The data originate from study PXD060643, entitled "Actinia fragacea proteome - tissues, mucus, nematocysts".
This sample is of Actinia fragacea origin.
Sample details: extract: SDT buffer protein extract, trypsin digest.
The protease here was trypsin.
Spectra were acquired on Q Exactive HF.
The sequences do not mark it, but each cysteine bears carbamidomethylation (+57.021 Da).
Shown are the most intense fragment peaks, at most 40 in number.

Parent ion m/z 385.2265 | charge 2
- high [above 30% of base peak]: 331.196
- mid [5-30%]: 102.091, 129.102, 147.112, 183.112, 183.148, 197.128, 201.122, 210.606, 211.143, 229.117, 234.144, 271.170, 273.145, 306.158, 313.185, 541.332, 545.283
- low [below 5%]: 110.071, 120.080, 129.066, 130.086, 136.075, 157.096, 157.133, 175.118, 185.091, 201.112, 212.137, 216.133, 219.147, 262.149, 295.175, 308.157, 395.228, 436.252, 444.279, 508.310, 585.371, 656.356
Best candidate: IDPIPSK
Confidence: 99%
Next best: none
PTMs: none
Mass error: +0.4 ppm
Backbone bonds with an ion: 6 of 6
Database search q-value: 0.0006
Matched peaks: y3 (331.196); a2 (201.122); y5 (541.332); int. PI-CO (183.148); b2 (229.117); y2 (234.144); y5(2+) (271.170); y1 (147.112); y3-H2O (313.185); int. PI (211.143); y1-H2O (129.102); y6 (656.356); int. PS (185.091); y1-NH3 (130.086); y4 (444.279); int. PIPS (395.228); y2-H2O (216.133); int. PS-CO (157.096); b3-H2O (308.157)